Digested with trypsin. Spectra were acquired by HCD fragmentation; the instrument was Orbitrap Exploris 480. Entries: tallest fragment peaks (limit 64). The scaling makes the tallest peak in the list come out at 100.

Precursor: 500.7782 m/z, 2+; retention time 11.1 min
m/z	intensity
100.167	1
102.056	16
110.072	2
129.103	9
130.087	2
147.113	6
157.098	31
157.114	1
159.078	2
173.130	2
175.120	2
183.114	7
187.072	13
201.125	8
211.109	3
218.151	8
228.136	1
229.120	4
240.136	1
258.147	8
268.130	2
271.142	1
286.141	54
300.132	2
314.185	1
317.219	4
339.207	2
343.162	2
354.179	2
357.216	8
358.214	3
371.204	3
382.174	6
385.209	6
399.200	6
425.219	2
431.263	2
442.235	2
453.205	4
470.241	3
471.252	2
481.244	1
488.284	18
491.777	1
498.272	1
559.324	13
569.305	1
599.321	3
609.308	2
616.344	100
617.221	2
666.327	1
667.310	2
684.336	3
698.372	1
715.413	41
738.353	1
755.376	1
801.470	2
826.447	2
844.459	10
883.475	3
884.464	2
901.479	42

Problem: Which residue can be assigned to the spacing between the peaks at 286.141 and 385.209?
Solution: That is a gap of 99.068, so it matches valine (V) (residue mass 99.068).

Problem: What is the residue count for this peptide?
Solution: It has 11 residues.

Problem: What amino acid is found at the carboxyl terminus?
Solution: Lysine, i.e. K.

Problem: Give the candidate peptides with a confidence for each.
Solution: VGEVGAGNVAK [99%]

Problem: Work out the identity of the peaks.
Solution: [(102.06, "imm. E"), (129.10, "a2"), (130.09, "y1-NH3"), (147.11, "y1"), (157.10, "b2"), (159.08, "int GE-CO"), (187.07, "int GE"), (201.13, "y2-NH3"), (211.11, "int EV-H2O"), (218.15, "y2"), (228.14, "int VGA"), (229.12, "int EV"), (258.15, "a3"), (268.13, "b3-H2O"), (271.14, "int GNV"), (286.14, "b3"), (300.13, "int GAGN"), (317.22, "y3"), (343.16, "int GEVG"), (357.22, "a4"), (358.21, "y8(2+)"), (385.21, "b4"), (431.26, "y4"), (442.24, "b5"), (488.28, "y5"), (491.78, "precursor-H2O(2+)"), (559.32, "y6"), (599.32, "y7-NH3"), (616.34, "y7"), (666.33, "b8-H2O"), (667.31, "b8-NH3"), (684.34, "b8"), (715.41, "y8"), (826.45, "y9-H2O"), (844.46, "y9"), (883.48, "y10-H2O"), (901.48, "y10")]

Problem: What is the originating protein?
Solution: 2-hydroxy-3-oxopropionate reductase (C3Y92_04500, A0A4P6HKW1, Solidesulfovibrio carbinolicus), residues 161 to 171.

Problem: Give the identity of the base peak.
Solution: The ion y7 gives the peak at m/z 616.344; it corresponds to the last 7 residues (GAGNVAK), charge 1+.